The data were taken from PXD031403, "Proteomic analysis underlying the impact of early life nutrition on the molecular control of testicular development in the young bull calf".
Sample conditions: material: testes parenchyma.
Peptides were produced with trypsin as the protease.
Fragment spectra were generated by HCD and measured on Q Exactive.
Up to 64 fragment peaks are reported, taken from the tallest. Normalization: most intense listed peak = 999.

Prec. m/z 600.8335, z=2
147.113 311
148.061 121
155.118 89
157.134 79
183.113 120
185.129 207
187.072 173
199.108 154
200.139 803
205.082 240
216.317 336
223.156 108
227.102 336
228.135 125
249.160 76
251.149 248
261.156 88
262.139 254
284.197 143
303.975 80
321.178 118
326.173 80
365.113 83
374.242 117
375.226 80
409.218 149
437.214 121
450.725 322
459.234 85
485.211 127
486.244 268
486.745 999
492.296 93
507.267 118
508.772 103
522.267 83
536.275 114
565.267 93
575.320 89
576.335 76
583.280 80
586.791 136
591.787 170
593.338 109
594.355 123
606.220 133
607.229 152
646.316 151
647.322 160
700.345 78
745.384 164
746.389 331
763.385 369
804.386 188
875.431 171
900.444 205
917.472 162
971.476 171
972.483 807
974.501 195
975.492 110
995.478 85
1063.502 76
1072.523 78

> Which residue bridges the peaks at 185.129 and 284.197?
The spacing of 99.068 matches valine (V), whose residue mass is 99.068.

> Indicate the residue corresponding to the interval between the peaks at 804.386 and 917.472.
A difference of 113.086 is observed; it matches leucine or isoleucine (L/I), residue mass 113.084.

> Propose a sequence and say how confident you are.
LAVLQEERDK
Confidence: 99%

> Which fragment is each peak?
147.11 (y1), 157.13 (a2), 185.13 (b2), 262.14 (y2), 284.20 (b3), 450.73 (y7-NH3²⁺), 459.23 (y7²⁺), 508.77 (y8²⁺), 804.39 (y6), 900.44 (y7-NH3), 917.47 (y7)
Further peaks fit a co-eluting peptide: NIPEVAENGAGK (2+, m/z 599.81): 228.14 (b2), 646.32 (y7), 745.38 (y8), 971.48 (y10), 995.48 (b10)